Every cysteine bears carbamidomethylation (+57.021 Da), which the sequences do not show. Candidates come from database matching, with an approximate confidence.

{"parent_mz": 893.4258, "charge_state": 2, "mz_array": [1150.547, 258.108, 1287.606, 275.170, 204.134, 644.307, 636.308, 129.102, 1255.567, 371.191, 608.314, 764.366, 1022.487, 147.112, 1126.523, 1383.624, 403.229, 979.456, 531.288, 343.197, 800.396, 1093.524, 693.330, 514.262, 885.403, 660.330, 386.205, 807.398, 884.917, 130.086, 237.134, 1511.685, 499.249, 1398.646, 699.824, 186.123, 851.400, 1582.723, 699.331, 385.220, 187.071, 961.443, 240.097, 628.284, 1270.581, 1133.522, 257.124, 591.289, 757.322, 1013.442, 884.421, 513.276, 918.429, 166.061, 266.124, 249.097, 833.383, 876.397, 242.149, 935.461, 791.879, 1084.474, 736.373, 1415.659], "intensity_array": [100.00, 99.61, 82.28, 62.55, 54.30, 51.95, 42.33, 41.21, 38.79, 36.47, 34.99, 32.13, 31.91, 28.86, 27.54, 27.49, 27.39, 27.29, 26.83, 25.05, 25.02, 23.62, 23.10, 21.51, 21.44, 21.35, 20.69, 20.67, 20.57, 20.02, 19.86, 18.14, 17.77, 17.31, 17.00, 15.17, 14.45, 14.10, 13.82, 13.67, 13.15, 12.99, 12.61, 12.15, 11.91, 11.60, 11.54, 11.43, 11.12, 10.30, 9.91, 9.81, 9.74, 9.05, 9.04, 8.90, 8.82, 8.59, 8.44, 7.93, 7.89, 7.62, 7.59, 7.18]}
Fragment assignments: 147.112 (y1), 204.134 (y2), 275.170 (y3), 403.229 (y4), 531.288 (y5), 660.330 (y6), 807.398 (y7), 935.461 (y8), 1022.487 (y9), 1093.524 (y10), 1150.547 (y11), 1287.606 (y12), 644.307 (y12^2+), 1415.659 (y13), 800.396 (y15^2+), 187.071 (b2), 258.108 (b3), 371.191 (b4), 499.249 (b5), 636.308 (b6), 693.330 (b7), 764.366 (b8), 851.400 (b9), 979.456 (b10), 1126.523 (b11), 1255.567 (b12), 628.284 (b12^2+), 1383.624 (b13), 1511.685 (b14), 1582.723 (b15), 129.102 (y1-H2O), 130.086 (y1-NH3), 186.123 (y2-H2O), 385.220 (y4-H2O), 386.205 (y4-NH3), 514.262 (y5-NH3), 918.429 (y8-NH3), 1133.522 (y11-NH3), 1270.581 (y12-NH3), 1398.646 (y13-NH3), 699.331 (y13-H2O^2+), 699.824 (y13-NH3^2+), 240.097 (b3-H2O), 833.383 (b9-H2O), 961.443 (b10-H2O), 343.197 (a4), 608.314 (a6), 736.373 (a8), 884.421 (precursor-H2O^2+), 884.917 (precursor-NH3^2+), 242.149 (int LQ), 257.124 (int QQ), 266.124 (int QH)
Likeliest peptide: ADALQHGASQFEQQAGK
Probability correct: 99%
Modified residues: none
Theoretical neutral mass: 1784.8442 Da
Precursor error: -4.0 ppm
Matched intensity: 92%
Bonds covered: 15 of 16
Measured neutral mass: 1784.837 Da
Order not fixed by the main ion series: A1-D2

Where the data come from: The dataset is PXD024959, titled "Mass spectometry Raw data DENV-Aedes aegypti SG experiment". Species listed for the study: Aedes aegypti and Dengue virus. Proteolysis was carried out with trypsin.